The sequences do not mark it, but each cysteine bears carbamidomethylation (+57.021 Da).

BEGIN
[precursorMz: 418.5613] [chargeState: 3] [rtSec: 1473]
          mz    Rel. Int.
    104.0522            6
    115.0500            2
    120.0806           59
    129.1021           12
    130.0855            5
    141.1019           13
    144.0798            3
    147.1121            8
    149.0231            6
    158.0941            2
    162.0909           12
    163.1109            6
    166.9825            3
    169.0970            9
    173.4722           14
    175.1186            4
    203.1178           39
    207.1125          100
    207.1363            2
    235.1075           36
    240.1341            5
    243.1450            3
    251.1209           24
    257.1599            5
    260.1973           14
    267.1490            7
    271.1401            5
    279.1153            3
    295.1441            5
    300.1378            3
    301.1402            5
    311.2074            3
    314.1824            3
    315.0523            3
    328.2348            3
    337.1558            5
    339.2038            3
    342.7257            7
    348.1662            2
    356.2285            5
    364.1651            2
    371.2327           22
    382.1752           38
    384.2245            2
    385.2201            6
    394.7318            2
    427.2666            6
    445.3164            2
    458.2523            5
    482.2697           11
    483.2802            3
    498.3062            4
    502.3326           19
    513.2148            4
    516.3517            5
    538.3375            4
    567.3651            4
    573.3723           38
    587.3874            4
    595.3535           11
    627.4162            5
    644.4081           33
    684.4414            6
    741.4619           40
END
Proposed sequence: SFFMPAAK(gg)LK
Certainty: 99%
Also possible: none
Theoretical neutral mass: 1252.6638 Da
Precursor error: -1.4 ppm
Source protein: Ubiquitin-like modifier-activating enzyme 1 (Uba1, Q02053)
Residues: 999-1008
Taxon: Mus musculus
Measured neutral mass: 1252.662 Da
Stretches of unproven order: S1-F2
Annotated peaks:
207.1125  a2+
120.0806  imm(F)
741.4619  y6+
382.1752  b3+
573.3723  y4+
235.1075  b2+
644.4081  y5+
251.1209  FM-CO internal
371.2327  y6++
502.3326  y3+
260.1973  y2+
141.1019  PA-CO internal
129.1021  y1-H2O+
482.2697  PAAK(gg) internal
595.3535  PAAK(gg)L internal
169.0970  PA internal
147.1121  y1+
267.1490  FF-CO internal
385.2201  AAK(gg) internal
427.2666  AK(gg)L internal
104.0522  imm(M)
130.0855  y1-NH3+
240.1341  PAA internal
356.2285  K(gg)L internal
295.1441  FF internal
498.3062  AAK(gg)L internal
513.2148  b4+
314.1824  AK(gg) internal
300.1378  MPA internal
279.1153  FM internal
328.2348  K(gg)L-CO internal
364.1651  b3-H2O+

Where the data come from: The specimen is from Mus musculus. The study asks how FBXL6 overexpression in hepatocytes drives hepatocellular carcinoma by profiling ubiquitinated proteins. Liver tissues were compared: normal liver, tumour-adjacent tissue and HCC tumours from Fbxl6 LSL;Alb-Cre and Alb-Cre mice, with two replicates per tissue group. Sample conditions: material: liver tissue; health: tumour-adjacent tissue. The proteins underwent trypsin digestion. MS2 spectra: HCD, acquired on Orbitrap Fusion.